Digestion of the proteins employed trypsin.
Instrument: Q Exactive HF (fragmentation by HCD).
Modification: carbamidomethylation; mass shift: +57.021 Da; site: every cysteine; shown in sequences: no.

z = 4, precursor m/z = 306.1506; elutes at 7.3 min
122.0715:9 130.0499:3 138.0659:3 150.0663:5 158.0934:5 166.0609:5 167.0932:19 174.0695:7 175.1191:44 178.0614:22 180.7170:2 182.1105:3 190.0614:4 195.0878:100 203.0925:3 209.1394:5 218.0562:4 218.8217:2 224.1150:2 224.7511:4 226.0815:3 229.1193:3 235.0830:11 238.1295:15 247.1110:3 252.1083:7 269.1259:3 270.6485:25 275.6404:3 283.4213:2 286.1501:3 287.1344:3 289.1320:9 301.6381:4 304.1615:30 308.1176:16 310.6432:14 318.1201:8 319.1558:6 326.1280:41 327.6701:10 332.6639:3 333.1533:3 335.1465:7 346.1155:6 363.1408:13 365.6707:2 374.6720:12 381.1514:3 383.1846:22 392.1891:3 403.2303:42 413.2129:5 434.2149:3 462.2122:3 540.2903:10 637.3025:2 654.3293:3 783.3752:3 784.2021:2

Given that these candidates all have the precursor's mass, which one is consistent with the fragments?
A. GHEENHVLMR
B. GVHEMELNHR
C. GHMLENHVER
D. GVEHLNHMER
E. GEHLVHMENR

Choose C, GHMLENHVER.

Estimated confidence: 99%
Fragment assignments: 158.0934 is y1-NH3; 167.0932 is a2; 175.1191 is y1; 195.0878 is b2; 224.1150 is int. NH-CO; 229.1193 is int. VE; 252.1083 is int. NH; 270.6485 is y4²⁺; 286.1501 is y2-H2O; 287.1344 is y2-NH3; 304.1615 is y2; 308.1176 is b3-H2O; 319.1558 is y5-NH3²⁺; 326.1280 is b3; 327.6701 is y5²⁺; 363.1408 is int. ENH-H2O; 381.1514 is int. ENH; 383.1846 is y6-H2O²⁺; 392.1891 is y6²⁺; 403.2303 is y3; 540.2903 is y4; 637.3025 is y5-NH3; 654.3293 is y5; 783.3752 is y6